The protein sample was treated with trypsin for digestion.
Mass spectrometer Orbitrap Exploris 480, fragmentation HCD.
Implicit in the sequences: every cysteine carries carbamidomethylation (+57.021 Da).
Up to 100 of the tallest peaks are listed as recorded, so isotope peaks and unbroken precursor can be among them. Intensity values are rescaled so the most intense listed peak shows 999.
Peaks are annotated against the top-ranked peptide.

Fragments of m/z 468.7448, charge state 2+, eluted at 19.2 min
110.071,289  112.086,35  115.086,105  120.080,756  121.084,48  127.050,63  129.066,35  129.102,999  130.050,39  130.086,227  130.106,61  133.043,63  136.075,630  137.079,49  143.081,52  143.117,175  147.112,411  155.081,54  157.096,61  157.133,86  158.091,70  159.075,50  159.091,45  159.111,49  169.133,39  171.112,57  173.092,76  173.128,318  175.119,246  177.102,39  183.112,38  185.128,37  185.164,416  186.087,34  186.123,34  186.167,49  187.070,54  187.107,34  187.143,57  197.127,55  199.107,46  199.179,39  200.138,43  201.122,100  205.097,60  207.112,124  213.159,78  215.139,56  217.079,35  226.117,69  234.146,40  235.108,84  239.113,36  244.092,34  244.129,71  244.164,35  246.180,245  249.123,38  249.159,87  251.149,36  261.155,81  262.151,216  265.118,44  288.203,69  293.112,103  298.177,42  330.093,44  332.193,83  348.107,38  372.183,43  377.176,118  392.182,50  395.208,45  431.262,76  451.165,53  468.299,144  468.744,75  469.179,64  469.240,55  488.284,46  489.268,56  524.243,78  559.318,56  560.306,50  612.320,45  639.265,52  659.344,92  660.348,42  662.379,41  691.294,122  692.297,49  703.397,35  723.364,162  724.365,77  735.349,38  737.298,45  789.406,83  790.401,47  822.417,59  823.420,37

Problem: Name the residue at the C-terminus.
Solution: K, that is, lysine.

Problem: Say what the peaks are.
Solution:
m/z 147.11: y1 +K
m/z 246.18: y2 +V
m/z 489.27: y5 +AGD
m/z 789.41: y8 +GDK
m/z 395.21: y8²⁺
m/z 205.10: b2 +FG
m/z 691.29: b7
m/z 129.10: y1-H2O
m/z 130.09: y1-NH3
m/z 177.10: a2
m/z 468.74: precursor²⁺
m/z 244.09: internal-AGD
m/z 372.18: internal-GDKA
m/z 120.08: imm(F)
m/z 121.08: imm(F) isotope
m/z 130.11: y1-H2O isotope
m/z 692.30: b7 isotope

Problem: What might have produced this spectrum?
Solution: FGDKAGDVK, probability 0.98

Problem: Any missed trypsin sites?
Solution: The count is 1, after K4.

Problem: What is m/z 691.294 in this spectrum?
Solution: That's b7 at m/z 691.294, in other words the first 7 residues (FGDKAGD), charge 1+.

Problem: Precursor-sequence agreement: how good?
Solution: The error is +4.1 ppm relative to the theoretical m/z of 468.7429.

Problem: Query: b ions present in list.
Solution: b2 and b7.